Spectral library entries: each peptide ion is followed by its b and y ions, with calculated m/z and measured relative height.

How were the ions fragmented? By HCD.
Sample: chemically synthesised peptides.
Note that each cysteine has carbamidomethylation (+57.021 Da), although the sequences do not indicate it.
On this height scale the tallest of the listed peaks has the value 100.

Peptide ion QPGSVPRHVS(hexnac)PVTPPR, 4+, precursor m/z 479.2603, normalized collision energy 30
[
175.119=13.0 [y1]
185.116=3.0 [y3(2+)]
272.172=4.0 [y2]
333.700=59.0 [y6(2+)]
369.224=57.0 [y3]
470.272=79.0 [y4]
478.756=44.0 [y7(2+)]
528.290=3.0 [y8(2+)]
569.341=24.0 [y5]
666.393=100.0 [y6]
859.453=18.0 [b8]
]

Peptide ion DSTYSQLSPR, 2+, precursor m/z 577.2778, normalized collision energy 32
[
175.119=10.0 [y1]
203.066=7.0 [b2]
272.172=23.0 [y2]
304.114=7.0 [b3]
344.193=1.0 [y6(2+)]
359.204=38.0 [y3]
425.725=2.0 [y7(2+)]
472.288=29.0 [y4]
554.209=1.0 [b5]
600.346=25.0 [y5]
687.378=100.0 [y6]
850.442=49.0 [y7]
951.489=15.0 [y8]
]

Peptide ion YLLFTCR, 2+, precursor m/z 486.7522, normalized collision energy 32
[
175.119=5.0 [y1]
277.155=28.0 [b2]
335.150=2.0 [y2]
390.239=1.0 [b3]
436.197=16.0 [y3]
583.266=46.0 [y4]
696.350=100.0 [y5]
809.434=14.0 [y6]
]

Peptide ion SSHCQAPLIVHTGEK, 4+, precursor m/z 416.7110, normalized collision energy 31
[
147.113=31.0 [y1]
175.071=3.0 [b2]
276.155=3.0 [y2]
286.145=9.0 [y5(2+)]
300.613=11.0 [b5(2+)]
312.130=16.0 [b3]
331.862=28.0 [y9(3+)]
333.177=15.0 [y3]
335.680=9.0 [y6(2+)]
336.132=7.0 [b6(2+)]
384.658=3.0 [b7(2+)]
392.222=16.0 [y7(2+)]
434.225=49.0 [y4]
448.764=18.0 [y8(2+)]
472.161=20.0 [b4]
497.290=62.0 [y9(2+)]
571.283=56.0 [y5]
600.219=48.0 [b5]
670.352=82.0 [y6]
671.257=12.0 [b6]
783.436=100.0 [y7]
896.520=39.0 [y8]
]

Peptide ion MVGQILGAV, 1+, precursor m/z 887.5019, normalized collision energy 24
[
231.116=4.0 [b2]
359.229=5.0 [y4]
416.196=33.0 [b4]
472.313=15.0 [y5]
529.280=79.0 [b5]
642.364=82.0 [b6]
699.386=23.0 [b7]
770.423=100.0 [b8]
]

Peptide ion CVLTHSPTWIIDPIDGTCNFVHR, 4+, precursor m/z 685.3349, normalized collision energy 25
[
175.119=4.0 [y1]
260.106=6.0 [b2]
312.178=5.0 [y2]
411.246=3.0 [y3]
439.212=12.0 [y11(3+)]
448.718=6.0 [b8(2+)]
477.554=3.0 [y12(3+)]
495.732=5.0 [y8(2+)]
541.758=23.0 [b9(2+)]
553.246=8.0 [y9(2+)]
598.300=17.0 [b10(2+)]
609.788=2.0 [y10(2+)]
611.297=3.0 [b5]
614.970=3.0 [y15(3+)]
654.842=2.0 [b11(2+)]
658.314=100.0 [y11(2+)]
672.358=1.0 [y5]
698.329=8.0 [b6]
712.356=4.0 [b12(2+)]
715.828=54.0 [y12(2+)]
755.701=1.0 [y19(3+)]
772.370=60.0 [y13(2+)]
789.383=1.0 [y20(3+)]
827.078=12.0 [y21(3+)]
828.912=19.0 [y14(2+)]
832.388=4.0 [y6]
896.429=17.0 [b8]
921.951=8.0 [y15(2+)]
933.436=3.0 [y7]
990.457=7.0 [y8]
1021.002=4.0 [y17(2+)]
1064.518=4.0 [y18(2+)]
1082.509=21.0 [b9]
1105.484=11.0 [y9]
1195.593=10.0 [b10]
1315.621=3.0 [y11]
]